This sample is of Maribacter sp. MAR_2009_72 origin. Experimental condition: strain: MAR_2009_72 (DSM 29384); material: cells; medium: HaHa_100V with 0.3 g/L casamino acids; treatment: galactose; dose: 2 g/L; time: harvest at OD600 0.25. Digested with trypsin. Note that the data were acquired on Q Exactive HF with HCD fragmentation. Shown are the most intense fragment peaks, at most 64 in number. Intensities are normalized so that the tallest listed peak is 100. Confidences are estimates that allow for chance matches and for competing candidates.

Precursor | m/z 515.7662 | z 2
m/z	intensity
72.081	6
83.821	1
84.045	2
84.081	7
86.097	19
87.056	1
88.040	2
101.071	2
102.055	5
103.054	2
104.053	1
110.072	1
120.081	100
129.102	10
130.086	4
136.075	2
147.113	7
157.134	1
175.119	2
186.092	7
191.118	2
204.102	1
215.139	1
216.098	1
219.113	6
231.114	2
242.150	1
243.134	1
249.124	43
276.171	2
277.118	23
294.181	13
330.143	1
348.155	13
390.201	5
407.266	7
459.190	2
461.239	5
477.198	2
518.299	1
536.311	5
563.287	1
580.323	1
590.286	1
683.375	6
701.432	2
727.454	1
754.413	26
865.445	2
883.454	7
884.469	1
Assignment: FEAFELFK
ID confidence: 99%
Elemental formula: C52H71N9O13 | Bonds covered: 7 of 7 | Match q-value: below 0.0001 | Order not fixed by the main ion series: none
Fragment annotation: 147.113 = y(1) +K, 294.181 = y(2) +F, 407.266 = y(3) +L, 536.311 = y(4) +E, 683.375 = y(5) +F, 754.413 = y(6) +A, 883.454 = y(7) +E, 277.118 = b(2) +FE, 348.155 = b(3) +A, 129.102 = y(1)-18, 130.086 = y(1)-17, 276.171 = y(2)-18, 518.299 = y(4)-18, 865.445 = y(7)-18, 330.143 = b(3)-18, 249.124 = a(2), 191.118 = int(AF-28), 215.139 = int(EL-28), 219.113 = int(AF), 243.134 = int(EL), 390.201 = int(FEL), 461.239 = int(AFEL), 477.198 = int(EAFE), 84.045 = imm. E-18, 84.081 = imm. K-17, 86.097 = imm. L/I, 102.055 = imm. E, 120.081 = imm. F